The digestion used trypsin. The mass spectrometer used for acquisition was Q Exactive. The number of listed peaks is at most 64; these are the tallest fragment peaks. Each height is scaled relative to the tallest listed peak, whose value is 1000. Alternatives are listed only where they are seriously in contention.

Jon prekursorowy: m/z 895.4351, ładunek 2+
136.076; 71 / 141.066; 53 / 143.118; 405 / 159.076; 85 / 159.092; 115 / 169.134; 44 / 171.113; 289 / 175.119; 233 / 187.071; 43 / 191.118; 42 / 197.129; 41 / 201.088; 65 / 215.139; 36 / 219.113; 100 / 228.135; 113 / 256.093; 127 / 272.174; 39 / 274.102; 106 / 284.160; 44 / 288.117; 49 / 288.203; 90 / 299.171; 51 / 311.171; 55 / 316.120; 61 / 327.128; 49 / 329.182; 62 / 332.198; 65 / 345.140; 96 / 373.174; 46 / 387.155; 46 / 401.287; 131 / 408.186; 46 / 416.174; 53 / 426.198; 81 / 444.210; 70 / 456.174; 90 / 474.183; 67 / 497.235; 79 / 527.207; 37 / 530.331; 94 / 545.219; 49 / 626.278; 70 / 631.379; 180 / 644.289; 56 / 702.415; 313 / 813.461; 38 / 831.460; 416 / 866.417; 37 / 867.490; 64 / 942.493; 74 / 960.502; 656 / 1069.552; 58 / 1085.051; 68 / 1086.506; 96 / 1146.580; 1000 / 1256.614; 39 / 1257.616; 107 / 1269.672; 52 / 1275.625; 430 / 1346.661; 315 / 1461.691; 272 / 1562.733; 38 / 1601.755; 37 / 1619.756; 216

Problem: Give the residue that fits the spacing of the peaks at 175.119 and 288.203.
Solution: Observed 113.084, residue mass 113.084, matched to leucine or isoleucine (L/I).

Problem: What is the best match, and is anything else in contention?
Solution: {"AVGTDAEWEEATELLR": "very high"}

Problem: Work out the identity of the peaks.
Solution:
mz,ion
141.07,GT-H2O internal
143.12,a2
159.08,GT internal
159.09,immonium W
171.11,b2
175.12,y1
187.07,DA internal
201.09,AE internal
228.14,b3
256.09,GTD-H2O internal
274.10,GTD internal
288.12,TDA internal
288.20,y2
311.17,b4-H2O
329.18,b4
345.14,GTDA internal
373.17,VGTD internal
401.29,y3
426.20,b5-H2O
444.21,b5
497.24,b6-H2O
530.33,y4
626.28,b7-H2O
631.38,y5
644.29,b7
702.42,y6
831.46,y7
942.49,y8-H2O
960.50,y8
1146.58,y9
1257.62,y10-H2O
1275.63,y10
1346.66,y11
1461.69,y12
1562.73,y13
1601.76,y14-H2O
1619.76,y14

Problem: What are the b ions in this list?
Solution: b2, b3, b4, b5 and b7.